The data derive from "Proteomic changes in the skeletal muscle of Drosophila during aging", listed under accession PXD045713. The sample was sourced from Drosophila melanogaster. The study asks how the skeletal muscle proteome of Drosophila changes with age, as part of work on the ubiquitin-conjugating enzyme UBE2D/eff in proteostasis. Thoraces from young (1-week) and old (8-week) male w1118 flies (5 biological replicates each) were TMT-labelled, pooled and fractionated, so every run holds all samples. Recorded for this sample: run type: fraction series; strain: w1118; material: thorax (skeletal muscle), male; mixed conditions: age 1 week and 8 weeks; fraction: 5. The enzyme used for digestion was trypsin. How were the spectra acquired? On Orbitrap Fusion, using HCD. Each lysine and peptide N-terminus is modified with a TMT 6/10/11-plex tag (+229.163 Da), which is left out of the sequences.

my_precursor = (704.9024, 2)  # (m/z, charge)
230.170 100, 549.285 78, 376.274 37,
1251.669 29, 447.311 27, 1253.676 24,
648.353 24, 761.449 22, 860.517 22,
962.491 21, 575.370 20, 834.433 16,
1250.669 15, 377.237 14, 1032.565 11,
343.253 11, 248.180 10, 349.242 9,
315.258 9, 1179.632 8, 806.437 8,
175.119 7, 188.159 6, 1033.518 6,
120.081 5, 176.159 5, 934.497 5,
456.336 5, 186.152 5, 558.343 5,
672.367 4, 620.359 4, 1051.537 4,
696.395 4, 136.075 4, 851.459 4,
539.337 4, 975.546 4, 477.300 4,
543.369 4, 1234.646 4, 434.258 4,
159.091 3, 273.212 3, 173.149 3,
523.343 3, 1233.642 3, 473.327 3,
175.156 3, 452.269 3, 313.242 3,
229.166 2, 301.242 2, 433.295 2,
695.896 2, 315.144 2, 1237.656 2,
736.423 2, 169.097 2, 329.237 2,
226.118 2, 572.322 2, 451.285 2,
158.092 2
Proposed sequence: FGDVWQAK - almost certain
Chemical formula: C61[13C]8H103N13[15N]2O16
Calculated monoisotopic mass: 1407.7916 Da
Error: -1.0 ppm
Explained intensity: 68%
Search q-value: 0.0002
Protein match: Serine/threonine-protein kinase receptor (put, Q24229)
Residues: 213-220
Species: Drosophila melanogaster
Interpreted peaks: 120.081: imm. F | 159.091: imm. W | 230.170: cleaved tag | 315.144: WQ internal | 349.242: a1 | 376.274: y1 | 377.237: b1 | 434.258: b2 | 447.311: y2 | 549.285: b3 | 558.343: y3-NH3 | 575.370: y3 | 620.359: a4 | 648.353: b4 | 695.896: p-H2O^2+ | 696.395: p-NH3^2+ | 761.449: y4 | 806.437: a5 | 834.433: b5 | 860.517: y5 | 934.497: a6 | 962.491: b6 | 975.546: y6 | 1032.565: y7 | 1033.518: b7